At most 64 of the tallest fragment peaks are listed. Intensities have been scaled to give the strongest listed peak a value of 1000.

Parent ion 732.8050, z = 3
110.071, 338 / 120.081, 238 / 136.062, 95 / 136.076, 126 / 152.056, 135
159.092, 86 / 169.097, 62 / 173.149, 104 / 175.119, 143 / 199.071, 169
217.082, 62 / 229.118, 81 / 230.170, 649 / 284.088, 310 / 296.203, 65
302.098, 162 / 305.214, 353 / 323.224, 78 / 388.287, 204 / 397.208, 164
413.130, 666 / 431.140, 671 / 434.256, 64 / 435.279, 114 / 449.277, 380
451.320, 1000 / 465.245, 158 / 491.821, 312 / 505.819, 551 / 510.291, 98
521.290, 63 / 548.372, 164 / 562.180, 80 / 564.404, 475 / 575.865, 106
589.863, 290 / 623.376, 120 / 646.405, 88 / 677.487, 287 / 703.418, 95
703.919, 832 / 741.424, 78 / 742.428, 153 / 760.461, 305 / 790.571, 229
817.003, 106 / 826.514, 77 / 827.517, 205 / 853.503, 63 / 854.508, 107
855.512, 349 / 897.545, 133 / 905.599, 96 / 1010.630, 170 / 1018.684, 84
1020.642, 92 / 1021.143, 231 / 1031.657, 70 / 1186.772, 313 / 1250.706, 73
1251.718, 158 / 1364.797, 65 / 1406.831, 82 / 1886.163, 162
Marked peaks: 451.320 y1+; 564.404 y2+; 677.487 y3+; 790.571 y4+; 905.599 y5+; 1018.684 y6+; 1186.772 y8+; 465.245 b1+; 897.545 b2+; 449.277 b2++; 1010.630 b3+; 505.819 b3++; 589.863 b5++; 646.405 b6++; 1406.831 b7+; 703.919 b7++; 760.461 b8++; 817.003 b9++; 169.097 int(PA); 229.118 int(LD); 397.208 int(PALD); 510.291 int(PALDL); 623.376 int(PALDLL); 305.214 whole tag
Putative peptide: [TMTpro]-C[Carbamidomethyl]K[TMTpro]IPALDLLIK[TMTpro]
How sure: 99%
PTMs: a TMTpro tag on the N-terminus, carbamidomethylation on C1, a TMTpro tag on K2 and a TMTpro tag on K11; Chemical formula: C83[13C]21H181N17[15N]6O24S; Precursor mass error: +1.6 ppm; Share of listed intensity explained: 47%; Cleavages seen: 9 of 10; Protein: DNA-dependent protein kinase catalytic subunit (PRKDC, P78527); Order not shown by the fragments: P4-A5

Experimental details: The material is from Homo sapiens. Digested with trypsin. Acquisition: HCD on Orbitrap Exploris 480.